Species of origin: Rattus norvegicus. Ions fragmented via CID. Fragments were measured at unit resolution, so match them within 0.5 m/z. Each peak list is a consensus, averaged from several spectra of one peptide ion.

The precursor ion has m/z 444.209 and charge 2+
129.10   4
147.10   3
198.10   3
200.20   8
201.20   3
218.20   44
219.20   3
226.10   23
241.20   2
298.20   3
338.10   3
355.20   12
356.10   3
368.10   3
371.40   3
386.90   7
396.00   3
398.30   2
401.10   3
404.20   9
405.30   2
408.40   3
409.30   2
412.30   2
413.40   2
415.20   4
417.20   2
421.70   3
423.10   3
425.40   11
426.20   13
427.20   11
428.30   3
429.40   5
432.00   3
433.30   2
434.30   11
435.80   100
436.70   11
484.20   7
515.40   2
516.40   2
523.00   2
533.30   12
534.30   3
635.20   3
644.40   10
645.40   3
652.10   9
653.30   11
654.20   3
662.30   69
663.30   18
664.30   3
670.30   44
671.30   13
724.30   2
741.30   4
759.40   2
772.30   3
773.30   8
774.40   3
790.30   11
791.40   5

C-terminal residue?
K, that is, lysine.

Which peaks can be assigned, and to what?
147.10 y1 +K
218.20 y2 +A
404.20 y4 +GE
533.30 y5 +E
662.30 y6 +E
790.30 y7 +Q
226.10 b2 +PQ
355.20 b3 +E
484.20 b4 +E
670.30 b6 +GE
741.30 b7 +A
129.10 y1-18
200.20 y2-18
772.30 y7-18
773.30 y7-17
338.10 b3-17
653.30 b6-17
724.30 b7-17
198.10 a2
356.10 b3 isotope
405.30 y4 isotope
534.30 y5 isotope
654.20 b6-17 isotope
663.30 y6 isotope
671.30 b6 isotope
774.40 y7-17 isotope
791.40 y7 isotope

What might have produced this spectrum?
PQEEGEAK (confidence 0.99)

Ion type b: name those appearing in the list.
b2, b3, b4, b6 and b7.

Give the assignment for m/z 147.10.
m/z 147.10 represents y1, namely the last residue (K), charge 1+.

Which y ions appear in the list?
y1, y2, y4, y5, y6 and y7.